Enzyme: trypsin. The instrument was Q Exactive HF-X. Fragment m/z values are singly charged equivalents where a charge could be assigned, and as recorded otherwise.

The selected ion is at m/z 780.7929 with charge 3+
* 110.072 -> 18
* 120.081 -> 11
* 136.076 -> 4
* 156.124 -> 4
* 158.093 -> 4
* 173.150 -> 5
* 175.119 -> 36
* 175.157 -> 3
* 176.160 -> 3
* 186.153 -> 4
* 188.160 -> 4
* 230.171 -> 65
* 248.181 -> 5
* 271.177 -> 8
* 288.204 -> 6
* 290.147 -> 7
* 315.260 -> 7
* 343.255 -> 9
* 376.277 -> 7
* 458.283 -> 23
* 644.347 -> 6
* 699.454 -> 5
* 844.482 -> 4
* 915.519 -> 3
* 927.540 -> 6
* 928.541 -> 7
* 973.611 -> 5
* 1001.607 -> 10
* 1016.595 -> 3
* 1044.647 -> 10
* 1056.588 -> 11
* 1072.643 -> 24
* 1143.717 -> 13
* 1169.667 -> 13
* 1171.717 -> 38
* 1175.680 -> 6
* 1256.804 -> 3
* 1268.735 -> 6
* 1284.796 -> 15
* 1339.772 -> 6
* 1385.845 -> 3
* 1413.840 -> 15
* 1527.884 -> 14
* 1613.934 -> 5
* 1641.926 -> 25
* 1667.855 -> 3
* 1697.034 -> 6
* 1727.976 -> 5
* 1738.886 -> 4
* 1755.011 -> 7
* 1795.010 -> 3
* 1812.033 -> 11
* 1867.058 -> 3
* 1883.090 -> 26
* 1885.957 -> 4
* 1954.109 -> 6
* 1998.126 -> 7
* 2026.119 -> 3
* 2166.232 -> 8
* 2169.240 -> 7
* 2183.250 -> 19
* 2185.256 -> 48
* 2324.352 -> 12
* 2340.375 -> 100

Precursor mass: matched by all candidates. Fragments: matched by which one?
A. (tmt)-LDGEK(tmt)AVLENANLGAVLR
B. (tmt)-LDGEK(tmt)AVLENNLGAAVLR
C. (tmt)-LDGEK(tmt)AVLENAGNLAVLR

(tmt)-LDGEK(tmt)AVLENNLGAAVLR, option B.

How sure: 0.99
Peaks accounted for:
175.119	y1+
288.204	y2+
699.454	y7+
927.540	y9+
1056.588	y10+
1169.667	y11+
1268.735	y12+
1339.772	y13+
1697.034	y14+
1998.126	y17+
343.255	b1+
458.283	b2+
644.347	b4+
1001.607	b5+
1072.643	b6+
1171.717	b7+
1284.796	b8+
1413.840	b9+
1527.884	b10+
1641.926	b11+
1755.011	b12+
1812.033	b13+
1954.109	b15+
158.093	y1-NH3+
271.177	y2-NH3+
1795.010	b13-NH3+
315.260	a1+
973.611	a5+
1044.647	a6+
1143.717	a7+
1256.804	a8+
1385.845	a9+
1613.934	a11+
2340.375	parent+
230.171	whole tag